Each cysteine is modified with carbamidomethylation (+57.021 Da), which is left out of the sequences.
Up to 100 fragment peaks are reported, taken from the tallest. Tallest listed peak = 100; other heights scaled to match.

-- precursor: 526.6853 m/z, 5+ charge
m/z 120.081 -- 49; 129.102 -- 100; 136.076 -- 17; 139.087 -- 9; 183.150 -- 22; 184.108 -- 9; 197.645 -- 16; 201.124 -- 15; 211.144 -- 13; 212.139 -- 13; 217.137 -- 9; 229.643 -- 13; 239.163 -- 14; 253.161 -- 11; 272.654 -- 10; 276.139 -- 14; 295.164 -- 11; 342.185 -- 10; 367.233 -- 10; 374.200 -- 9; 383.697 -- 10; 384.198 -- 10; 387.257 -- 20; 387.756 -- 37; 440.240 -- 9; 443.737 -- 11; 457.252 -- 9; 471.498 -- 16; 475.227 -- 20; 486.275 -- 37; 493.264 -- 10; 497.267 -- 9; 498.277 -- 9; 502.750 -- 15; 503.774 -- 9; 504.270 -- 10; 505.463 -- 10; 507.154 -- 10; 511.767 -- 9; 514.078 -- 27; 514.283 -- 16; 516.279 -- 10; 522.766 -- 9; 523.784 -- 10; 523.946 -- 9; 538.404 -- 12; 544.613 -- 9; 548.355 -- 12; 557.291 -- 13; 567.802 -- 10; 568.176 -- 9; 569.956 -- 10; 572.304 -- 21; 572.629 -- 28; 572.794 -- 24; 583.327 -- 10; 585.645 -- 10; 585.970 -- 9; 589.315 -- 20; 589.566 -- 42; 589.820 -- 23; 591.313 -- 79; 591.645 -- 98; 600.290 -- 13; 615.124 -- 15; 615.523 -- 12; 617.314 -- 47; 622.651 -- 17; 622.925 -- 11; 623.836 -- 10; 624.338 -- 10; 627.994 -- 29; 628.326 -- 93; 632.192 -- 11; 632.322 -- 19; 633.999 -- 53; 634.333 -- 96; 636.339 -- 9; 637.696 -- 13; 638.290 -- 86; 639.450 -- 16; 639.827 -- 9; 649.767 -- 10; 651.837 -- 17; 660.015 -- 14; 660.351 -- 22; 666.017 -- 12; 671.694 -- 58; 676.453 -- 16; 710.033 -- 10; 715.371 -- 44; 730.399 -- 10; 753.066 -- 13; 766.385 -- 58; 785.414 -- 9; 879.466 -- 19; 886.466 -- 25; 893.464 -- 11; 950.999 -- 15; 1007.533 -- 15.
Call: M(+15.99)KPLMLQGHERAITQIKYNREG, probability 90%
PTMs: oxidation on M1
Formula: C113H189N35O33S2
Share of listed intensity explained: 43%
Cleavages seen: 12 of 21
From protein: Eukaryotic translation initiation factor 3 subunit I (LOC113494477, A0A7E5VK21)
Taxon: Trichoplusia ni
Measured neutral mass: 2628.390 Da
Order taken from the database: M1-K2, H9-T14, N19-G22
Identified fragments: 136.08 imm Y; 212.14 b2-CH4SO+; 276.14 b2+; 342.19 int. PLM; 383.70 y6++; 384.20 y6++ isotope; 440.24 y7++; 475.23 y4+; 486.28 b4+; 504.27 y8++; 572.30 y14+++; 583.33 int. PLMLQ; 591.31 y15+++; 591.65 y15+++ isotope; 600.29 b5-NH3+; 617.31 b5+; 634.00 y16+++; 634.33 y16+++ isotope; 638.29 y5+; 671.69 y17+++; 715.37 y18+++; 730.40 b6+; 753.07 y19+++; 766.39 y6+; 785.41 y20+++; 879.47 y7+; 886.47 y15++; 1007.53 y8+

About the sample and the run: Taxon: Trichoplusia ni. Experimental condition: strain: High Five cells; material: purified recombinant human UBR4/KCMF1/CALM1 complex with copurified insect proteins; extract: HisTrap affinity and size-exclusion purification. Proteolysis was carried out with Asp-N. Fragmentation was carried out by HCD, with Orbitrap Exploris 480 as the instrument.